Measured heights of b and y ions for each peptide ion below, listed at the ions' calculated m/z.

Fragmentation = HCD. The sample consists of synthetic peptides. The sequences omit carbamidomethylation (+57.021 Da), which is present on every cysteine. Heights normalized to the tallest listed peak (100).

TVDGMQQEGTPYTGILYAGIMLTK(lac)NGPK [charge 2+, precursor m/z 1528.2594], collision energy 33
1. (201.12 24) <b(2)>
2. (244.17 19) <y(2)>
3. (301.19 45) <y(3)>
4. (373.17 14) <b(4)>
5. (415.23 39) <y(4)>
6. (615.35 60) <y(5)>
7. (632.27 27) <b(6)>
8. (716.39 95) <y(6)>
9. (760.33 30) <b(7)>
10. (829.48 57) <y(7)>
11. (960.52 83) <y(8)>
12. (1073.60 21) <y(9)>
13. (1130.62 100) <y(10)>
14. (1201.66 85) <y(11)>
15. (1364.72 75) <y(12)>
16. (1477.81 92) <y(13)>
17. (1647.91 37) <y(15)>
18. (1748.96 27) <y(16)>

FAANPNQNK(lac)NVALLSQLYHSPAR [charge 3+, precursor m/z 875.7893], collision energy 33
1. (175.12 17) <y(1)>
2. (219.11 87) <b(2)>
3. (284.15 8) <y(5)++>
4. (290.15 37) <b(3)>
5. (343.21 45) <y(3)>
6. (404.19 24) <b(4)>
7. (430.24 68) <y(4)>
8. (529.77 18) <y(9)++>
9. (567.30 49) <y(5)>
10. (586.31 15) <y(10)++>
11. (635.81 17) <b(11)++>
12. (642.86 6) <y(11)++>
13. (671.33 5) <b(12)++>
14. (678.38 15) <y(12)++>
15. (727.91 7) <y(13)++>
16. (730.36 67) <y(6)>
17. (784.93 13) <y(14)++>
18. (843.45 37) <y(7)>
19. (884.99 6) <y(15)++>
20. (942.01 12) <y(16)++>
21. (971.51 29) <y(8)>
22. (1006.04 15) <y(17)++>
23. (1058.54 100) <y(9)>
24. (1063.06 12) <y(18)++>
25. (1111.59 63) <y(19)++>
26. (1171.62 61) <y(10)>
27. (1284.71 39) <y(11)>
28. (1355.74 62) <y(12)>
29. (1454.81 19) <y(13)>
30. (1568.85 23) <y(14)>

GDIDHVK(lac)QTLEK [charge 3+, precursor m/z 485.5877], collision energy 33
1. (147.11 100) <y(1)>
2. (173.06 54) <b(2)>
3. (276.16 52) <y(2)>
4. (389.24 26) <y(3)>
5. (490.29 47) <y(4)>
6. (527.80 87) <y(8)++>
7. (538.23 13) <b(5)>
8. (585.31 93) <y(9)++>
9. (618.35 30) <y(5)>
10. (637.29 13) <b(6)>
11. (641.85 60) <y(10)++>
12. (699.37 8) <y(11)++>
13. (818.46 81) <y(6)>
14. (837.41 10) <b(7)>
15. (917.53 64) <y(7)>
16. (1054.59 10) <y(8)>